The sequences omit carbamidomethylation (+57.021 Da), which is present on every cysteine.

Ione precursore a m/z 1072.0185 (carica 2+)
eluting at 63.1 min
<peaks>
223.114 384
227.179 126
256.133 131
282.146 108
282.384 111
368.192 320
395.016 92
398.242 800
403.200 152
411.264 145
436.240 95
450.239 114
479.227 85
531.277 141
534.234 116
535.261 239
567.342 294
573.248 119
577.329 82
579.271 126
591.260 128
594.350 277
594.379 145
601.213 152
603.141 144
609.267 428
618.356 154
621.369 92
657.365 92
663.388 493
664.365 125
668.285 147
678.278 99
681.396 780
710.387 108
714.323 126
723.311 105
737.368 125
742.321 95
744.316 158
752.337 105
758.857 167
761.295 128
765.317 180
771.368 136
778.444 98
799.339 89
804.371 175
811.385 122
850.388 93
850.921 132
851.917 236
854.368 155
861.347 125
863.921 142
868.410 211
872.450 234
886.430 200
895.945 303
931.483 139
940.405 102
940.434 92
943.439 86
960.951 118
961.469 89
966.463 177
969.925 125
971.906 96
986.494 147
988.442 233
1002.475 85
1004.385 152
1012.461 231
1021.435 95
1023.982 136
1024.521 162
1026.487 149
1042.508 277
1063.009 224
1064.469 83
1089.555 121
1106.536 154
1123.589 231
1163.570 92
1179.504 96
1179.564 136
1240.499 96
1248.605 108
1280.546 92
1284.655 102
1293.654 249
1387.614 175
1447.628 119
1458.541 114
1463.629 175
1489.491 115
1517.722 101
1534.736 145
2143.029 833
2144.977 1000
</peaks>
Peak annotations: 609.267 y(6), 850.388 y(9) +PSG, 1021.435 y(12) +GGG, 227.179 b(2) +LL, 398.242 b(4) +GN, 594.350 b(6) +PV, 681.396 b(7) +S, 778.444 b(8) +P, 1293.654 b(15), 1534.736 b(18) +PSG, 591.260 y(6)-18, 577.329 b(6)-17, 663.388 b(7)-18, 664.365 b(7)-17, 1517.722 b(18)-17, 1063.009 parent-18^2, 368.192 internal-GNPV
Best match: LLGNPVSPSGAEGGGPSGPSAMFG 0.90
PTMs: none; Formula: C92H143N25O32S; Theoretical neutral mass: 2142.0052 Da; Bonds covered: 8 of 23; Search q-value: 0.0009; Cleavage: one end was not made by the enzyme; Order taken from the database: G3-N4, P5-V6, S9-E12, P16-G18, P19-G24

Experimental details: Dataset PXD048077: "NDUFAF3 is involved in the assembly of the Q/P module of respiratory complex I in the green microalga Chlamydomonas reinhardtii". Sample source (organism): Chlamydomonas reinhardtii. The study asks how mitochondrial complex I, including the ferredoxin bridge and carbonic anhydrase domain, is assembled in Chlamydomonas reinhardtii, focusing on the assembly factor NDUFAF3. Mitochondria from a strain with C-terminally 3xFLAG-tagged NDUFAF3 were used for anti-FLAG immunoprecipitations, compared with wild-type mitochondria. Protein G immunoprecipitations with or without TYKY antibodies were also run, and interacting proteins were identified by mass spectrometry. Recorded for this sample: material: purified mitochondria; extract: immunoprecipitation eluate. Protease used: trypsin. Acquisition was done on Q Exactive.